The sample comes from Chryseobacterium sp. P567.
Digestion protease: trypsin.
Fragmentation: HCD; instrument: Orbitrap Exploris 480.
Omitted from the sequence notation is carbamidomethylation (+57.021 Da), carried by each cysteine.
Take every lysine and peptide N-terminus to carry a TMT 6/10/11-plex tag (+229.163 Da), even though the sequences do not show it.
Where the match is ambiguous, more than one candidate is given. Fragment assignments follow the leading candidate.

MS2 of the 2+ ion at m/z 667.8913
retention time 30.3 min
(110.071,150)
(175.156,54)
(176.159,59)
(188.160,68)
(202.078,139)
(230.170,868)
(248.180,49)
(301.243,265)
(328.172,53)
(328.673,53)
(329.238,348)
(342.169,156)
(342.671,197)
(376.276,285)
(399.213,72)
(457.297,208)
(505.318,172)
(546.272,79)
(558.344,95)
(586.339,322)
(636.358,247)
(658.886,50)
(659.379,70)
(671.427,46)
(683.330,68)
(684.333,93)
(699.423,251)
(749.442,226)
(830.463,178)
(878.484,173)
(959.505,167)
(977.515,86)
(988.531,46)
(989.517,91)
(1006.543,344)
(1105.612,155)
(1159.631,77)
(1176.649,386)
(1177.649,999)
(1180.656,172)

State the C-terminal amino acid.
That is lysine (K).

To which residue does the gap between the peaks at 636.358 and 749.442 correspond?
A residue mass of 113.084, that of leucine or isoleucine (L/I), matches the observed gap of 113.084.

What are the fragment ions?
376.276,y_1 +K
505.318,y_2 +E
636.358,y_3 +M
749.442,y_4 +L
878.484,y_5 +E
1006.543,y_6 +Q
329.238,b_1 +V
457.297,b_2 +Q
586.339,b_3 +E
699.423,b_4 +L
830.463,b_5 +M
959.505,b_6 +E
988.531,y_6-H2O
989.517,y_6-NH3
301.243,a_1
558.344,a_3
671.427,a_4
658.886,parent-H2O++
659.379,parent-NH3++
230.170,cleaved tag

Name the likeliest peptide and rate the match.
VQELMEK [99%]

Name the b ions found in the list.
b1, b2, b3, b4, b5 and b6.